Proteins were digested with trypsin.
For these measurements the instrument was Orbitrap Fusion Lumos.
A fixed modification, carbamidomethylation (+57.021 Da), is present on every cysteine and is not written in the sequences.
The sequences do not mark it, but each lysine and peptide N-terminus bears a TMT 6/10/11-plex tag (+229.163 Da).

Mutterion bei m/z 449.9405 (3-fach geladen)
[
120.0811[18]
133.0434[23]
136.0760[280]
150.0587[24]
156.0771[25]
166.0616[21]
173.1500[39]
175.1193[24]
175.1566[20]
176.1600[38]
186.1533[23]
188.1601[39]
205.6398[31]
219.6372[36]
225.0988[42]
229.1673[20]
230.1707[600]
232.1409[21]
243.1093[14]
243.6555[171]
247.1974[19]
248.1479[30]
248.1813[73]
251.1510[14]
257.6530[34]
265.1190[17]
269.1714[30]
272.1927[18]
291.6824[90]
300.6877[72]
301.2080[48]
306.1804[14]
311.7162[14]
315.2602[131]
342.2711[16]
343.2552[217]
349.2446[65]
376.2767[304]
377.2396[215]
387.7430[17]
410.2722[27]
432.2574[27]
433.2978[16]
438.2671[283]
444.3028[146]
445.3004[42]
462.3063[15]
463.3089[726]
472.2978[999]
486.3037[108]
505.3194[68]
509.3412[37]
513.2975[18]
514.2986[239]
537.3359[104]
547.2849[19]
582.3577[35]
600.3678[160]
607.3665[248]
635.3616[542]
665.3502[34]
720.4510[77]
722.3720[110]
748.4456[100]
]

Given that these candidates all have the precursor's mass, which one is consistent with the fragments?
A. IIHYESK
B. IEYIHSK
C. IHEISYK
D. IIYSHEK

Choice B, IEYIHSK.

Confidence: 0.95
Labelled peaks:
m/z 376.28: y1
m/z 463.31: y2
m/z 600.37: y3
m/z 300.69: y3^2+
m/z 343.26: b1
m/z 472.30: b2
m/z 635.36: b3
m/z 748.45: b4
m/z 445.30: y2-18
m/z 582.36: y3-18
m/z 291.68: y3-18^2+
m/z 315.26: a1
m/z 444.30: a2
m/z 607.37: a3
m/z 720.45: a4
m/z 225.10: internal HS
m/z 251.15: internal IH
m/z 136.08: immonium Y
m/z 230.17: cleaved tag